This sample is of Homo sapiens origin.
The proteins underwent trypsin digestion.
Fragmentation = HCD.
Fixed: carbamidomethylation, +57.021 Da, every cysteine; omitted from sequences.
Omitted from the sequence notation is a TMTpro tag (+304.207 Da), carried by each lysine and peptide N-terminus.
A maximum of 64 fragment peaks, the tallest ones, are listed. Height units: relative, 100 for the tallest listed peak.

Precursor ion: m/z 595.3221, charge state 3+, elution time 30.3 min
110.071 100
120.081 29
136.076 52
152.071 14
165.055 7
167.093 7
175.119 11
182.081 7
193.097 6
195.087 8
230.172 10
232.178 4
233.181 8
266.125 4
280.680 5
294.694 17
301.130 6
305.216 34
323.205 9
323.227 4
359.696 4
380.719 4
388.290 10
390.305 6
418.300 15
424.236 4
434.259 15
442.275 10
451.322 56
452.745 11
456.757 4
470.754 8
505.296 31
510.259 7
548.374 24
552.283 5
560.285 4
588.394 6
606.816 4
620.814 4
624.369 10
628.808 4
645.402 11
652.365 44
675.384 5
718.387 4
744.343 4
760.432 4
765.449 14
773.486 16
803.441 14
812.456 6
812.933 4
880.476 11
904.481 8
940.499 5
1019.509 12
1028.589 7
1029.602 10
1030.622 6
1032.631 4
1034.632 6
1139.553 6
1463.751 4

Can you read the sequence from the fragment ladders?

The precursor ion at m/z 595.3221 carries charge 3+, so its neutral mass is 1782.944 Da.

Reading the y ions from the C-terminus, with water plus a proton (19.018) as the start:
y1 451.322: +432.304 = K(+304.21)
y3 645.402: +194.080 = a gap consistent with G + H
y4 760.432: +115.030 = D
y6 904.481: +144.049 = a gap consistent with G + S
y7 1019.509: +115.028 = possibly D
Mass difference, last y ion to MH+: 764.44 = residues not identified by this step

Series: b; read from: N-terminus; start: a proton (1.007):
b1 434.259: +433.252 = E with the terminal +304.21
b2 505.296: +71.037 = A
b3 652.365: +147.069 = F
b4 765.449: +113.084 = L/I
b5 880.476: +115.027 = possibly D
b? 1139.553: +259.077 = residues not identified by this step
Remaining mass between the last b ion and MH+ - H2O: 626.39 = residues not identified by this step

These singly charged ions give only part of the sequence: EAFL<gap 115.027><gap 144.049>D<gap 194.080>K. Each L may be isoleucine.

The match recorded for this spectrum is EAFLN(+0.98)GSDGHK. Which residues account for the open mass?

115.027 Da is N(+0.98), whose residues add up to 115.027.
144.049 Da is GS, whose residues add up to 144.053.
194.080 Da is GH, whose residues add up to 194.080.
Whole peptide: calculated 1782.940 Da, measured 1782.944.

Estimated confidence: 0.99
Assignments: immonium H 110.071 | immonium F 120.081 | int(GH-CO) 167.093 | int(GH) 195.087 | y2^2+ 294.694 | tag ion 305.216 | y3^2+ 323.205 | y4^2+ 380.719 | y5^2+ 424.236 | b1 434.259 | y1 451.322 | y6^2+ 452.745 | b2 505.296 | y7^2+ 510.259 | a3 624.369 | y3 645.402 | b3 652.365 | y4 760.432 | b4 765.449 | b5 880.476 | y6 904.481 | y7 1019.509 | b8 1139.553